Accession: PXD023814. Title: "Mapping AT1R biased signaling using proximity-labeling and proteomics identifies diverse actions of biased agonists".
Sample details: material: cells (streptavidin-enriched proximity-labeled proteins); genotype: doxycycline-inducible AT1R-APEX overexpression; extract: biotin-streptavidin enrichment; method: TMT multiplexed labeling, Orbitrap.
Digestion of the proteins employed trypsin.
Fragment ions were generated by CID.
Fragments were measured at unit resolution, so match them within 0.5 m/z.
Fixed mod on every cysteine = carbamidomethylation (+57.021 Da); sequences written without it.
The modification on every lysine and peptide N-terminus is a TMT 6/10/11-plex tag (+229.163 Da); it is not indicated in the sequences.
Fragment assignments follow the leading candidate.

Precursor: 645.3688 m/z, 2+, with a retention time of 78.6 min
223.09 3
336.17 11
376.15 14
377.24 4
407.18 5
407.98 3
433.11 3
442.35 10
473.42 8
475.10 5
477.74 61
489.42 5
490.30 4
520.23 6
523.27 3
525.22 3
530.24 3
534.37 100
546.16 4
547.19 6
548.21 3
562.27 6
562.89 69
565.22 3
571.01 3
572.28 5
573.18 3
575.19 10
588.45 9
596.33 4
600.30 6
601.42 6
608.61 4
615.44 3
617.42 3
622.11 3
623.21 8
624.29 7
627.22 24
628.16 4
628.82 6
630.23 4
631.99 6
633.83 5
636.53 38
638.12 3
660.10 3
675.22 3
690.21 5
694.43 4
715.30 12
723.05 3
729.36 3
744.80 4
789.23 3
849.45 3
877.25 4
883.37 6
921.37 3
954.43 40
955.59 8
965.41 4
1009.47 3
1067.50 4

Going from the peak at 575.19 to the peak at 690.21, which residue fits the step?
With a residue mass of 115.03, aspartate (D) matches the gap of 115.02.

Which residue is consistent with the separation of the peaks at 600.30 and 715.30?
Gap of 115.00 observed, consistent with residue mass 115.03 for aspartate (D).

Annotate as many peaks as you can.
y2 (223.09), y3 (336.17), y4 (407.18), a4 (572.28), y6 (575.19), b4 (600.30), precursor-H2O^2+ (636.53), y7 (690.21), b5 (715.30), b7 (883.37), b8 (954.43), b8 M+1 (955.59), b9 (1067.50)

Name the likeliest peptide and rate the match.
{"VSLADPAALGF": "very strong"}